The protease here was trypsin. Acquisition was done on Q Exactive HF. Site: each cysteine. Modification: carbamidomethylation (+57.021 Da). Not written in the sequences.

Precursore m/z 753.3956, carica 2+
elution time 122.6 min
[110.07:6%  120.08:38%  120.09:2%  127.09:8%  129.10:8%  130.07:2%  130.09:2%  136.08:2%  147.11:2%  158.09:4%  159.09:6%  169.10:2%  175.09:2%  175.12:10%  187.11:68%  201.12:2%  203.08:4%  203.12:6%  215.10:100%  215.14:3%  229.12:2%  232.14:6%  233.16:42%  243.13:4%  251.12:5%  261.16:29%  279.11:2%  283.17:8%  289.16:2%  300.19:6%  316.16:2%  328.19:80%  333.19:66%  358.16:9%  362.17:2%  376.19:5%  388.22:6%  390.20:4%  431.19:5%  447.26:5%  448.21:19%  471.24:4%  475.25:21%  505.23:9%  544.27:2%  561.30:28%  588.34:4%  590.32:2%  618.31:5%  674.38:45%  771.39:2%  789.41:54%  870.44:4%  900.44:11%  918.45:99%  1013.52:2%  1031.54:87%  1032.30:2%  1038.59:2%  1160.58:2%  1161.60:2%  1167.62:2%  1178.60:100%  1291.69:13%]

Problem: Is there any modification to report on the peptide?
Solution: No modifications to list.

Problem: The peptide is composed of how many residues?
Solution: The peptide has 13 residues.

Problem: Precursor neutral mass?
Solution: Neutral mass = 2 × (m/z − 1.00728) = 1504.777 Da.

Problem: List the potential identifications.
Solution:
1) DVIFIEDIIDTGR (99%)

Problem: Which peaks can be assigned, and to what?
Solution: 175.12 [y1]; 232.14 [y2]; 333.19 [y3]; 448.21 [y4]; 561.30 [y5]; 674.38 [y6]; 789.41 [y7]; 918.45 [y8]; 1031.54 [y9]; 1178.60 [y10]; 1291.69 [y11]; 215.10 [b2]; 328.19 [b3]; 475.25 [b4]; 588.34 [b5]; 158.09 [y1-17]; 316.16 [y3-17]; 431.19 [y4-17]; 544.27 [y5-17]; 900.44 [y8-18]; 1013.52 [y9-18]; 187.11 [a2]; 300.19 [a3]; 447.26 [a4]; 201.12 [int(DI-28)]; 215.14 [int(IE-28)]; 229.12 [int(DI)]; 233.16 [int(IF-28)]; 243.13 [int(IE)]; 261.16 [int(IF)]; 358.16 [int(IED)]; 390.20 [int(FIE)]; 471.24 [int(IEDI)]; 505.23 [int(FIED)]; 120.08 [imm. F]